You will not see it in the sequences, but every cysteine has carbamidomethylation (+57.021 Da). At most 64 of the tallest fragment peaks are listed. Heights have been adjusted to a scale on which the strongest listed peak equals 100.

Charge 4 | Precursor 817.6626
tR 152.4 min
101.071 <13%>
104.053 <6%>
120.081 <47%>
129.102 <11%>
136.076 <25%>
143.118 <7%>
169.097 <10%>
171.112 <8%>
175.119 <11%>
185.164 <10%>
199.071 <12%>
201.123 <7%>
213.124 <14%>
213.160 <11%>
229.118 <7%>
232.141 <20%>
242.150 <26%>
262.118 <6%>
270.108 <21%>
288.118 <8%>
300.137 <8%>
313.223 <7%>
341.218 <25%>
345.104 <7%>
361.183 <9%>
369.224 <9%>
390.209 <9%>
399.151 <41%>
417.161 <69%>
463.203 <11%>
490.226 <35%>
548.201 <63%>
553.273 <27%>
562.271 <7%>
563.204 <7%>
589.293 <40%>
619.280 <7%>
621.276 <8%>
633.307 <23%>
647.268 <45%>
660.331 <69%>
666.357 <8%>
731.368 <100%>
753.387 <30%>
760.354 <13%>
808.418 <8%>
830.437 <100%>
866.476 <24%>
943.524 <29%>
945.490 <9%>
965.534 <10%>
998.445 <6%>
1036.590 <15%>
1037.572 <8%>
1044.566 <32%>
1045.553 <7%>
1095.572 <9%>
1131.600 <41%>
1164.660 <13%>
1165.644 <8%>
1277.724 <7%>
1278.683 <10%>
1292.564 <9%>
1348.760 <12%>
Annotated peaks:
- 175.119: y1
- 232.141: y2
- 390.209: y4
- 553.273: y5
- 666.357: y6
- 753.387: y7
- 866.476: y8
- 965.534: y9
- 1036.590: y10
- 1277.724: y12
- 1348.760: y13
- 490.226: b4
- 621.276: b5
- 998.445: b8
- 300.137: int. PAM
- 463.203: int. PAMY
- 562.271: int. PAMYV
- 633.307: int. PAMYVA
- 101.071: imm Q
- 104.053: imm M
- 120.081: imm F
- 136.076: imm Y
Best match: M[Oxidation]TQIMFETFNVPAMYVAIQAVLSLYASGR
Posterior probability: 0.80
Close rivals: MTQIM[Oxidation]FETFNVPAMYVAIQAVLSLYASGR (0.20)
Same sequence; the site is what is uncertain.
Neutral mass: 3266.621 Da

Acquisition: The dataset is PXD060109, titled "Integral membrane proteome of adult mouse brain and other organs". Sample: Mus musculus. Experimental condition: genotype: wild type; material: skeletal muscle; extract: integral membrane fraction (carbonate-extracted); time: adult. Protein digestion was performed with trypsin.